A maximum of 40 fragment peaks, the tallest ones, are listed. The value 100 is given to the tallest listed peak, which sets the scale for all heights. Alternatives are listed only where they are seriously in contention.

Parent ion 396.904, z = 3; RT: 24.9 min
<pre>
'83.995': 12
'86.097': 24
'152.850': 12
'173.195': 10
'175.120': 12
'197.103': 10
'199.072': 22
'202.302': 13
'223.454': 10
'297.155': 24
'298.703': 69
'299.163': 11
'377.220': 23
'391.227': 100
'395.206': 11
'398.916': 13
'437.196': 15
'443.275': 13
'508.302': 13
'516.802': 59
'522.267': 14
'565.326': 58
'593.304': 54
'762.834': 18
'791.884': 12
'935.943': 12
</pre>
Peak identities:
- 175.120: y1 +R
- 395.206: y3 +YG
- 593.304: y5 +PT
- 297.155: y5^2
- 516.802: y9^2
- 298.703: b5^2
- 391.227: parent-NH3^3
- 86.097: immonium L/I
Top candidate: RLLGRPTYGR
Match confidence: 90%
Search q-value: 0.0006 | Order not shown by the fragments: L2-R5, P6-T7, Y8-G9

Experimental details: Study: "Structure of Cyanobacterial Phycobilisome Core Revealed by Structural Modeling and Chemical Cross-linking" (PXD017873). The sample is from Synechocystis sp. PCC 6803 substr. GT-S. The study aims to model the structure of the cyanobacterial phycobilisome core and its coupling to the photosystems. Isolated phycobilisome core preparations were cross-linked with an isotope-coded cross-linker, and the cross-links were identified by mass spectrometry. The cross-link restraints were combined with homology modeling. Phycobilisome core was cross-linked with BS3-H12/D12 (10-, 50- or 100-fold excess), quenched with Tris, desalted and acetone precipitated. It was reduced with TCEP, alkylated with iodoacetamide and digested with Lys-C and trypsin, then analysed by LC-MS/MS on a Q Exactive HF. Conditions of this sample: treatment: BS3 chemical cross-linking. The digest was prepared with trypsin. These spectra were measured on Q Exactive HF.